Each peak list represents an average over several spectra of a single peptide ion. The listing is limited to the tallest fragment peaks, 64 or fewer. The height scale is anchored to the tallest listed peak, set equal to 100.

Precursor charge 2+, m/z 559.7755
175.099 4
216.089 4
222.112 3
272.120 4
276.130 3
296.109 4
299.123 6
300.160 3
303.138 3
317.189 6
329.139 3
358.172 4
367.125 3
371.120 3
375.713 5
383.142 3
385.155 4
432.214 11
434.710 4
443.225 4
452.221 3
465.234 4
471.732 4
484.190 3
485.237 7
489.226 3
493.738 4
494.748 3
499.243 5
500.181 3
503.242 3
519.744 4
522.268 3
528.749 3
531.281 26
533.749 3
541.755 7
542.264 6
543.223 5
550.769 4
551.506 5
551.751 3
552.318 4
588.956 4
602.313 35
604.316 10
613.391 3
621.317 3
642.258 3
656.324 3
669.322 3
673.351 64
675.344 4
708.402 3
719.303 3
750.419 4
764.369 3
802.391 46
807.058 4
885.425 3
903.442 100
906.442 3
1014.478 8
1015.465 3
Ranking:
* NTTEAAVDAAR | 0.99
Mods: none
Formula: C44H75N15O19
Theoretical neutral mass: 1117.5364 Da
Explained intensity: 63%
Backbone bonds with an ion: 7 of 10
Order not fixed by the main ion series: N1-T2, A9-R11
Matched peaks:
| m/z | ion |
|---|---|
| 317.189 | y3 |
| 432.214 | y4 |
| 531.281 | y5 |
| 602.313 | y6 |
| 673.351 | y7 |
| 802.391 | y8 |
| 903.442 | y9 |
| 452.221 | y9(2+) |
| 300.160 | y3-NH3 |
| 656.324 | y7-NH3 |
| 885.425 | y9-H2O |
| 443.225 | y9-H2O(2+) |
| 493.738 | y10-H2O(2+) |
| 500.181 | b5-NH3 |
| 669.322 | b7-H2O |
| 550.769 | precursor-H2O(2+) |
| 272.120 | int(EAA) |

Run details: Sample origin: Zea mays. The data were collected using CID fragmentation.